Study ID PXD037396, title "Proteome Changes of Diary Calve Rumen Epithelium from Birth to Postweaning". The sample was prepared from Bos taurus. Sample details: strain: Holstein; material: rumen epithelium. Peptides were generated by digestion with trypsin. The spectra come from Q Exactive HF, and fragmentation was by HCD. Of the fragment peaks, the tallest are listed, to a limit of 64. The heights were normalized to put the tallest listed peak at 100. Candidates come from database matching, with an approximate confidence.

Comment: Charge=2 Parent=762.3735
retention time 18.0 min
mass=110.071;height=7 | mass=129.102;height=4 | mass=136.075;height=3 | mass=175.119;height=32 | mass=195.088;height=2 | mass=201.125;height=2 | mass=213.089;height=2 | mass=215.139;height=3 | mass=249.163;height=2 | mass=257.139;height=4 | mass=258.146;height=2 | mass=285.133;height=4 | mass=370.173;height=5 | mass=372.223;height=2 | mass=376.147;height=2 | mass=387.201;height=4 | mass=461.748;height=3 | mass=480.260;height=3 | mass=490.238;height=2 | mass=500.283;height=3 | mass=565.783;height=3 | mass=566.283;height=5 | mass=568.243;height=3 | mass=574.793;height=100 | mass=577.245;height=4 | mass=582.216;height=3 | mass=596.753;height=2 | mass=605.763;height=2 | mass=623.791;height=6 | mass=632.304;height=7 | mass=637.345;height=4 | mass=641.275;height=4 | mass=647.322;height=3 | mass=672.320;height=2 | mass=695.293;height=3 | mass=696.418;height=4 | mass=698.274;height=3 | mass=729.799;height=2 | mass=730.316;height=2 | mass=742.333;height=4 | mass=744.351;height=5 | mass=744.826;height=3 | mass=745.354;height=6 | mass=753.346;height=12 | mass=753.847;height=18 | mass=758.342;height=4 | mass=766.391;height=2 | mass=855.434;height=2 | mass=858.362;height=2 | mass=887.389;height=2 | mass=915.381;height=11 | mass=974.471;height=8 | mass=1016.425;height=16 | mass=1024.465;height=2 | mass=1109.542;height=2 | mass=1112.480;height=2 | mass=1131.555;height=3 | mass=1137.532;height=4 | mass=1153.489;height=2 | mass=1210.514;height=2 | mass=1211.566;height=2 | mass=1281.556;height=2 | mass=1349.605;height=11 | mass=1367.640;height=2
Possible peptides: {"YPDPEREHLPDR": 0.90}
Formula: C66H98N20O22
Bond coverage: 8 of 11
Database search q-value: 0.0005
Protein match: Alpha-2-macroglobulin like 1 (A2ML1, F1MB32)
Protein positions: 269-280
Species: Bos taurus
Observed mass: 1522.732 Da
What each peak is: 110.071 is H immonium; 136.075 is Y immonium; 175.119 is y(1); 213.089 is internal PD; 370.173 is y(3)-NH3; 376.147 is b(3); 387.201 is y(3); 461.748 is y(7)++; 500.283 is y(4); 565.783 is y(9)-H2O++; 566.283 is y(9)-NH3++; 574.793 is y(9)++; 623.791 is y(10)-NH3++; 632.304 is y(10)++; 637.345 is y(5); 672.320 is y(11)-NH3++; 753.346 is precursor-H2O++; 753.847 is precursor-NH3++; 758.342 is b(6); 766.391 is y(6); 887.389 is b(7); 1024.465 is b(8); 1109.542 is a(9); 1131.555 is y(9)-NH3; 1137.532 is b(9); 1349.605 is b(11)